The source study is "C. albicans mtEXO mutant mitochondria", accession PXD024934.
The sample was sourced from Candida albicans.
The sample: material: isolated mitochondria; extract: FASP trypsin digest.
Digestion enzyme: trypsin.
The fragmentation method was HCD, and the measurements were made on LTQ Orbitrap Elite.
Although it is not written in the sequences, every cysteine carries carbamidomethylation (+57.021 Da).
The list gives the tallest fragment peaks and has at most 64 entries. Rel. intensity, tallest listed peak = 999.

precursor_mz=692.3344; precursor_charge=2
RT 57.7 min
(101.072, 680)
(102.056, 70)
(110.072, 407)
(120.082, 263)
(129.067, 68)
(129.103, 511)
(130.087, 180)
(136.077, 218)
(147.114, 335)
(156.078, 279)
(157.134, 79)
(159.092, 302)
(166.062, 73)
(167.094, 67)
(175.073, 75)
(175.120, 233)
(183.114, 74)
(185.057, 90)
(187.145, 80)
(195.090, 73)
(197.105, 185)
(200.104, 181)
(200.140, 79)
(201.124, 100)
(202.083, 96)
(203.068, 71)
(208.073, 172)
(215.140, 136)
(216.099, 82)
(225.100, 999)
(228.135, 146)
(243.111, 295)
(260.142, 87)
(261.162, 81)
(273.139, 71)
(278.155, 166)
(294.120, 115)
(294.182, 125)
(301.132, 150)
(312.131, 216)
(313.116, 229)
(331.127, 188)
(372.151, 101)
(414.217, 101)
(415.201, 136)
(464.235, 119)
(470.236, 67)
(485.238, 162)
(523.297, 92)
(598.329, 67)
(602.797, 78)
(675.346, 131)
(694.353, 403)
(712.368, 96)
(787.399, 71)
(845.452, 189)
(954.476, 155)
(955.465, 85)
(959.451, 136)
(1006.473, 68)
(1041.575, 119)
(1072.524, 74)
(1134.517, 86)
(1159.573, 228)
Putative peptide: SHSLGDYTTQFK
Confidence in the match: 0.99
Molecular formula: C61H90N16O21 | Calculated monoisotopic mass: 1382.6466 Da | Precursor mass error: +5.5 ppm | Share of listed intensity explained: 44% | Bonds covered: 6 of 11 | Organism: Candida albicans
Fragment assignments:
- imm(Q), 101.072
- imm(H), 110.072
- imm(F), 120.082
- y1-H2O, 129.103
- y1-NH3, 130.087
- imm(Y), 136.077
- y1, 147.114
- a2, 197.105
- b2, 225.100
- b3-H2O, 294.120
- y2, 294.182
- b3, 312.131
- y6, 787.399
- y8, 959.451
- y9, 1072.524
- y10, 1159.573